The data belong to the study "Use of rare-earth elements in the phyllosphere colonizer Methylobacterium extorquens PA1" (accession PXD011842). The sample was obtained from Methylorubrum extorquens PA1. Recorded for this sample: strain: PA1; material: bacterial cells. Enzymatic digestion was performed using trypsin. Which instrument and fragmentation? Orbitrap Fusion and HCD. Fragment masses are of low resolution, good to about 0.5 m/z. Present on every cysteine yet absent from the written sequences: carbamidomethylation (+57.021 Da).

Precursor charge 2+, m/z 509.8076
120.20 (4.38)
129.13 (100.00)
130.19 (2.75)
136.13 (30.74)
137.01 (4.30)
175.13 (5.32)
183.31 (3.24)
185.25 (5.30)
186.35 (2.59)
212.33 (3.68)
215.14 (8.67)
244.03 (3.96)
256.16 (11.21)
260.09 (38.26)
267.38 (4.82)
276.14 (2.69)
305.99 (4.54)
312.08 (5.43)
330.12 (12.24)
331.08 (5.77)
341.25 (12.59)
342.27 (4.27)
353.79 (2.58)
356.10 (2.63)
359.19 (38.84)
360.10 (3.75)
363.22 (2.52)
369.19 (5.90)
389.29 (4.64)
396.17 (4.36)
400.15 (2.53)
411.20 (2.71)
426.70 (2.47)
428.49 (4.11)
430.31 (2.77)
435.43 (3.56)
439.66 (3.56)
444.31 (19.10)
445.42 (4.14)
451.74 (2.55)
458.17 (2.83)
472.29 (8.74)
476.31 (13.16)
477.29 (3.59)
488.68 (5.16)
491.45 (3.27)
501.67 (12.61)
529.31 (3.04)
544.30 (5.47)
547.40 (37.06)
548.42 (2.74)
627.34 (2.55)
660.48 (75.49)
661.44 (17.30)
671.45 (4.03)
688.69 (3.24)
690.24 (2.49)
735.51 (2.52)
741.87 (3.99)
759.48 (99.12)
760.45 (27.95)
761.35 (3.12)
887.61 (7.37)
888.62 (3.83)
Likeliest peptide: MKVIASTLR
Conf.: 99%
Calculated monoisotopic mass: 1017.6005 Da; Error: +0.2 ppm; Backbone bonds with an ion: 7 of 8; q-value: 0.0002; Source protein: Elongation factor P (efp, B7KT38); Residues: 1-9; Taxon: Methylorubrum extorquens; Precursor neutral mass: 1017.601 Da
Explained peaks:
- y7, 759.48
- y6, 660.48
- b3, 359.19
- b2, 260.09
- y5, 547.40
- y7 iso1, 760.45
- y8^2 or a4, 444.31
- y6 iso1, 661.44
- y4, 476.31
- p-NH3^2, 501.67
- b3-H2O, 341.25
- b4, 472.29
- y8, 887.61
- y1, 175.13
- y3, 389.29
- y8 iso1, 888.62
- b3 iso1, 360.10
- y4 iso1, 477.29
- y5-H2O, 529.31
- y5 iso1, 548.42